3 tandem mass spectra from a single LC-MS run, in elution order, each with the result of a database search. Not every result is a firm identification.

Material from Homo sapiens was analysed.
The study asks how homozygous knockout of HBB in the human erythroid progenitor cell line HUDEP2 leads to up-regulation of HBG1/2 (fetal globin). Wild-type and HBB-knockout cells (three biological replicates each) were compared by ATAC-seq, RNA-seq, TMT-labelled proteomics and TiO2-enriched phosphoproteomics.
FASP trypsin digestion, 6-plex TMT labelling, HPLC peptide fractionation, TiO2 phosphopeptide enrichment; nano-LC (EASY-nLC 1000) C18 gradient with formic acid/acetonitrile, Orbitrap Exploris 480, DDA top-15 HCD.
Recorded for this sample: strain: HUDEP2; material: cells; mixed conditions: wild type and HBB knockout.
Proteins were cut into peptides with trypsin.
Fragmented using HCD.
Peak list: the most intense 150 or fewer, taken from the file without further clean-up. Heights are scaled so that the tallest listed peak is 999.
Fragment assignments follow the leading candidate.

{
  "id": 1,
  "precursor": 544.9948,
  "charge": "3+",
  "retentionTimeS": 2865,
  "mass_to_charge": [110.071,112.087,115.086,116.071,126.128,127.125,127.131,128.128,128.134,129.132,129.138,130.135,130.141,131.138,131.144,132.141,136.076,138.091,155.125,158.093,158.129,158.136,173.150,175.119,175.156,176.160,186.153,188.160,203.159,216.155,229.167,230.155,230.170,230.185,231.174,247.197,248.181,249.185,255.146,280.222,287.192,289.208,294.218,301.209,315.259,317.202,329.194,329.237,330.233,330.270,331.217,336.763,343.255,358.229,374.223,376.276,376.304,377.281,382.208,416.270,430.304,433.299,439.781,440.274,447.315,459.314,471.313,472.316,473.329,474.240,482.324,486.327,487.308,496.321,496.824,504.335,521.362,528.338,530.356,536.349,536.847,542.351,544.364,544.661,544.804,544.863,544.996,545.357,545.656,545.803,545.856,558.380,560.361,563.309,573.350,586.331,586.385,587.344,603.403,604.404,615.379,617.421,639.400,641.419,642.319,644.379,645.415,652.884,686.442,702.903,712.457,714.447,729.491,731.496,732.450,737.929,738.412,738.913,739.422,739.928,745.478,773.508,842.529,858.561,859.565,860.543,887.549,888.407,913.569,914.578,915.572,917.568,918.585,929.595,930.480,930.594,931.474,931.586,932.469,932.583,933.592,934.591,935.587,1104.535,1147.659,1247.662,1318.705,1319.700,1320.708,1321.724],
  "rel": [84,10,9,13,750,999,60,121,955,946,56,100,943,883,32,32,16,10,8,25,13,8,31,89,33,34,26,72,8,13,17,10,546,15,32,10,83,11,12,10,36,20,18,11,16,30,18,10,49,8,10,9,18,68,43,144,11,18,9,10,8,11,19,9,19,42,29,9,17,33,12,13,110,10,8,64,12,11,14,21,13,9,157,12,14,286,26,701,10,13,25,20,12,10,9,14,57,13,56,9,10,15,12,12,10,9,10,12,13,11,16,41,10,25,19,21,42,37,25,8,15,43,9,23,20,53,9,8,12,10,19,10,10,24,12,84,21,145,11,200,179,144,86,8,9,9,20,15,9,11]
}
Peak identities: none
Candidate sequences: no confident match

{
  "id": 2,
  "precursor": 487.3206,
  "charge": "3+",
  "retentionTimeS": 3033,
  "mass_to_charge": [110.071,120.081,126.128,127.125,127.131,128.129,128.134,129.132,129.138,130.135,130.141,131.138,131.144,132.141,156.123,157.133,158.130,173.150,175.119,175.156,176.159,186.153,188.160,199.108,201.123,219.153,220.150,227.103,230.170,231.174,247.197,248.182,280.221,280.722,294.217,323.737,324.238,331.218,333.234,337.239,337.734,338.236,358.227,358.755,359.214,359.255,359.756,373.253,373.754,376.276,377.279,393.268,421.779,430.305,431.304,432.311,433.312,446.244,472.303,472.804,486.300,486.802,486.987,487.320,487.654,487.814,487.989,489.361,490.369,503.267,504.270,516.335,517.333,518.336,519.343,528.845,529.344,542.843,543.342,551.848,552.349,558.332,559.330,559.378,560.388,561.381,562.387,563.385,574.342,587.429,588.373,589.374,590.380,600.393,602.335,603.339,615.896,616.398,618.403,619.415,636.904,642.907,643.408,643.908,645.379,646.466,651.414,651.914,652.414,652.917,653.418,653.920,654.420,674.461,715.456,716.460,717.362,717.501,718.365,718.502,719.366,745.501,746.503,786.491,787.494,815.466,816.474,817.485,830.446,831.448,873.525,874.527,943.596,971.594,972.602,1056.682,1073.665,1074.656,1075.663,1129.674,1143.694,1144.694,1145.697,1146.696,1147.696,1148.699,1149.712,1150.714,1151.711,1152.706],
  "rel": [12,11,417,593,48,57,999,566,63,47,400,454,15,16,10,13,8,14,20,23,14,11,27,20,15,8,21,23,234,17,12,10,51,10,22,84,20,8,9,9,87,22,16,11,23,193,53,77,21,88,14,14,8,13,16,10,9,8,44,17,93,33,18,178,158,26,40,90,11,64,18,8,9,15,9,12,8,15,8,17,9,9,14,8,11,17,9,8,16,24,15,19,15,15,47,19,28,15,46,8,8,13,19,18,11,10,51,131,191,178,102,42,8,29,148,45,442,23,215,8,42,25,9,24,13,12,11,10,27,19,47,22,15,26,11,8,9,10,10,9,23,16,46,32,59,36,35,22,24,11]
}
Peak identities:
mz,ion
376.276,y1 +K(tmt)
489.361,y2 +I
618.403,y3 +E
715.456,y4 +P
873.525,y6 +AS
587.429,b1 +(tmt)-K(tmt)
294.217,b1²⁺
745.501,b3 +AS
373.253,b3²⁺
421.779,b4²⁺ +P
971.594,b5 +E
542.843,b6²⁺ +I
600.393,y3-H2O
717.501,a3
943.596,a5
487.320,parent³⁺
230.170,whole tag
126.128,tag reporter
127.125,tag reporter
127.131,tag reporter
128.129,tag reporter
128.134,tag reporter
129.132,tag reporter
129.138,tag reporter
130.135,tag reporter
130.141,tag reporter
131.138,tag reporter
131.144,tag reporter
132.141,tag reporter iso1
231.174,whole tag iso1
373.754,b3²⁺ iso1
377.279,y1 iso1
487.654,parent³⁺ iso1
487.989,parent³⁺ iso2
490.369,y2 iso1
543.342,b6²⁺ iso1
716.460,y4 iso1
718.502,a3 iso1
746.503,b3 iso1
874.527,y6 iso1
972.602,b5 iso1
Candidate sequences:
1) (tmt)-K(tmt)ASPEIK(tmt) (outside chance, 30%)
2) (tmt)-K(tmt)SAPEIK(tmt) (outside chance, 20%)
3) anything else (uncertain, 50%)
Two adjacent residues could be the other way round.

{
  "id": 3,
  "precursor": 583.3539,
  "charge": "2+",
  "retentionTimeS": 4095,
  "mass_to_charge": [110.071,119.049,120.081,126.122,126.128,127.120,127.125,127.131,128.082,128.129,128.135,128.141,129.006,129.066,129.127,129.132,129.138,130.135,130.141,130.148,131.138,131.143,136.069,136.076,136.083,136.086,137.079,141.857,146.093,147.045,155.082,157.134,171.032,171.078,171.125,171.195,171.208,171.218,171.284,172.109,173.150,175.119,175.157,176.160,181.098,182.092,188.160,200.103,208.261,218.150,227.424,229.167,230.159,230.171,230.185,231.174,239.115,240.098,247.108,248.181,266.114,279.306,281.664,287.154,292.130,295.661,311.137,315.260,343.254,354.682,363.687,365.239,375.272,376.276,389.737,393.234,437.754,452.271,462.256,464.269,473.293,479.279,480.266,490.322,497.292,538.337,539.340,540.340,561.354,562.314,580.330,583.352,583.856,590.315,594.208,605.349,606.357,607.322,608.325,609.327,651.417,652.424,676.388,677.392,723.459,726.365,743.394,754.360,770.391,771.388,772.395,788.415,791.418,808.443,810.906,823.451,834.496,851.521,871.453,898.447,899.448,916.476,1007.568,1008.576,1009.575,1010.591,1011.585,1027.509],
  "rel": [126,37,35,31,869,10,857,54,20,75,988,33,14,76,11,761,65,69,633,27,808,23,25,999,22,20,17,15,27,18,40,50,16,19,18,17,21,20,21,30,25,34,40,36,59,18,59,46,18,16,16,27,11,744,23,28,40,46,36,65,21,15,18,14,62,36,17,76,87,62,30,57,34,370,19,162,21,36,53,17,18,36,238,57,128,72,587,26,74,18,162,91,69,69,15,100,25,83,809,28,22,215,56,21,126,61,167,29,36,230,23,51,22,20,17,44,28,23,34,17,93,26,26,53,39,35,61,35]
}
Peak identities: none
Candidate sequences: unassigned